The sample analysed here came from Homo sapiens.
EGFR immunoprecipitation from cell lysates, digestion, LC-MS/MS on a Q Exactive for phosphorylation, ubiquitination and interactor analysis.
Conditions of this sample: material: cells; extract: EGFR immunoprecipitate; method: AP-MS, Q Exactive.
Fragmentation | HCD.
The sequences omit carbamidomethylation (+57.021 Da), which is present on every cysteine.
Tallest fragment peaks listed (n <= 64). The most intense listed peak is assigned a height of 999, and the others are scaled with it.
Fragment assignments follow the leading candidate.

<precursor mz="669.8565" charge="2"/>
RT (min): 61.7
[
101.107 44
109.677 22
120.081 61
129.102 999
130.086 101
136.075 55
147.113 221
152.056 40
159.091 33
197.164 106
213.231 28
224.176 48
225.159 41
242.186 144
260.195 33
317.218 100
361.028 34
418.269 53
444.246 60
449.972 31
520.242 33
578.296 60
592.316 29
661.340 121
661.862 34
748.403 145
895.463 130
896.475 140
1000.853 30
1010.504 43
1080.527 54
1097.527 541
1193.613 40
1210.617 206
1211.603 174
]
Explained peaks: [(147.113, "y1 +K"), (260.195, "y2 +L"), (317.218, "y3 +G"), (418.269, "y4 +T"), (578.296, "y5 +C"), (748.403, "y7 +GL"), (895.463, "y8 +F"), (1010.504, "y9 +D"), (1097.527, "y10 +S"), (1210.617, "y11 +L"), (242.186, "b2 +KL"), (444.246, "b4 +SD"), (129.102, "y1-H2O"), (130.086, "y1-NH3"), (224.176, "b2-H2O"), (225.159, "b2-NH3"), (101.107, "a1"), (661.340, "precursor-NH3++"), (120.081, "F immonium")]
What it could be:
1) KLSDFGLCTGLK	99%
Chemical formula: C59H99N15O18S; Mass error: -2.1 ppm; Bond coverage: 10 of 11; Measured neutral mass: 1337.698 Da; Order not shown by the fragments: G6-L7